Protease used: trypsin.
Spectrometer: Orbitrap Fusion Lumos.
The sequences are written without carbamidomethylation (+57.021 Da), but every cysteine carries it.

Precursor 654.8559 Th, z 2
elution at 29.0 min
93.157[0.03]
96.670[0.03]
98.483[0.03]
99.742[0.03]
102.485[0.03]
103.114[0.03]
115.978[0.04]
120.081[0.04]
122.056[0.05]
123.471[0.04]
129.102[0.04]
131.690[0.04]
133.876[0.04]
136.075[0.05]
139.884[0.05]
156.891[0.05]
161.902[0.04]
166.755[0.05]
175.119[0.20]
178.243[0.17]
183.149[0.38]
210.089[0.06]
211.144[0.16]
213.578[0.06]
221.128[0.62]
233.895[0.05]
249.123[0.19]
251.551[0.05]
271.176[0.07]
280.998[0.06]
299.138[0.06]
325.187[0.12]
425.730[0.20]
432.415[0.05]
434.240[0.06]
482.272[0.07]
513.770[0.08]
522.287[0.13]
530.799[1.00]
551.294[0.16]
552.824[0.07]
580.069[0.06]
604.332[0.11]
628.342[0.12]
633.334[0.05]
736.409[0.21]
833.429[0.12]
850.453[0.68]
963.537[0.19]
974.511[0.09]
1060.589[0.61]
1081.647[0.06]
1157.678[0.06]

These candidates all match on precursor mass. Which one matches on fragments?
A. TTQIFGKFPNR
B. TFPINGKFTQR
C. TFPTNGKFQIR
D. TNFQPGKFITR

TFPINGKFTQR, candidate B. In terms of matched b and y ions, the counts are 2 for A, 11 for B, 7 for C and 2 for D.

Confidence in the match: very high, 99%
Fragment annotation: y9^2+ (530.799) | y7 (850.453) | a2 (221.128) | y9 (1060.589) | internal PI-CO (183.149) | y6 (736.409) | y1 (175.119) | y7^2+ (425.730) | b2 (249.123) | y8 (963.537) | internal PI (211.144) | y4 (551.294) | y9-NH3^2+ (522.287) | y7-NH3 (833.429) | internal PIN (325.187) | y10^2+ (604.332) | y8^2+ (482.272) | internal GKFT (434.240) | F immonium (120.081)